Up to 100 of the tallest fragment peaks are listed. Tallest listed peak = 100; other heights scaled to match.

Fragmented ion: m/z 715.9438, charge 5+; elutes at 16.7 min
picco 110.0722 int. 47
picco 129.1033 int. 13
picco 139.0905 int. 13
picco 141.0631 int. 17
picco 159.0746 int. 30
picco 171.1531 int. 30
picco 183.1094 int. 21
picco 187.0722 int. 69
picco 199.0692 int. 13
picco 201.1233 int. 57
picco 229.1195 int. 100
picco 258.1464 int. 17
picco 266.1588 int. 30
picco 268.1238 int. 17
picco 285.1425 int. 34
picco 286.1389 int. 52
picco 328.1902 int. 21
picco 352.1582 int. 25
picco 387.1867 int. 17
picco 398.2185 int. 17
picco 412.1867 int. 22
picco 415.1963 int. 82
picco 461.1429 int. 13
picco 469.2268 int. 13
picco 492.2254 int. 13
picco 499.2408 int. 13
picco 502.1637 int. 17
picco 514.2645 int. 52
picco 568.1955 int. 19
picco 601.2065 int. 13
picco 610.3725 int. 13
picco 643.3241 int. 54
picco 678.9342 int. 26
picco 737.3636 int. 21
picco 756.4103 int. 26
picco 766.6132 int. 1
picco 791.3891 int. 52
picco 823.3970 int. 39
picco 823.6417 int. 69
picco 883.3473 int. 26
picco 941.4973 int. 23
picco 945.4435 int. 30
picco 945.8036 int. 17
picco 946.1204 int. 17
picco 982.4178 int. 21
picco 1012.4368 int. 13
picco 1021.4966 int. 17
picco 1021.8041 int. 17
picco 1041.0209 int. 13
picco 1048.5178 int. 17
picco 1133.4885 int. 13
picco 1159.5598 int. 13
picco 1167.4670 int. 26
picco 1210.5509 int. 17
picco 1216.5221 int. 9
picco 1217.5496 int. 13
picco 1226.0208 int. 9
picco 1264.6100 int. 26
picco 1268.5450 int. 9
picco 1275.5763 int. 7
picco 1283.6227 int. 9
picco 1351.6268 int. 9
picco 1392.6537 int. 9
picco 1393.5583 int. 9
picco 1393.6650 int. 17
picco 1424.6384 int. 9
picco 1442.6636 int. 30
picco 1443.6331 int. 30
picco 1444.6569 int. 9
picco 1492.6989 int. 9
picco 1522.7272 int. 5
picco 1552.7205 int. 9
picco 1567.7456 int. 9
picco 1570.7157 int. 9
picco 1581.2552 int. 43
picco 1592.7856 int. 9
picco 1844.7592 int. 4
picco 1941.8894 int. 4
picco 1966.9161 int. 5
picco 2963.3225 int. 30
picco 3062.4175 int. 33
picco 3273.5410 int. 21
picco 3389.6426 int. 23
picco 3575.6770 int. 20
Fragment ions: 187.0722 b(2); 643.3241 y(5); 286.1389 b(3); 110.0722 imm(H); 1581.2552 b(28)^2+; 3062.4175 b(27); 159.0746 a(2); 945.4435 y(24)^3+; 1442.6636 y(12); 2963.3225 y(25); 756.4103 y(6); 941.4973 y(8); 3389.6426 y(29); 328.1902 int(VEV); 3273.5410 y(28)-NH3; 3575.6770 precursor; 258.1464 a(3); 398.2185 int(FHL); 502.1637 int(PEC(cam)D); 1021.4966 y(26)^3+; 129.1033 y(1)-H2O; 1041.0209 y(17)^2+; 1216.5221 y(10); 1424.6384 y(12)-H2O; 1552.7205 y(13)-H2O; 1570.7157 y(13); 1522.7272 b(27)-H2O^2+
Likeliest peptide: GEVEVVESEGEDHVFHLLKPEC(cam)DNAIEVMHK
Est. probability: 90%
Elemental formula: C154H239N41O53S2
Mass error: +3.3 ppm
Matched intensity: 36%
Bonds covered: 14 of 30
Observed mass: 3574.683 Da

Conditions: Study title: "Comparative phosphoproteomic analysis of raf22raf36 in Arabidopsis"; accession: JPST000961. Species of origin: Arabidopsis thaliana. The protease used was trypsin. Acquisition was done on TripleTOF 5600.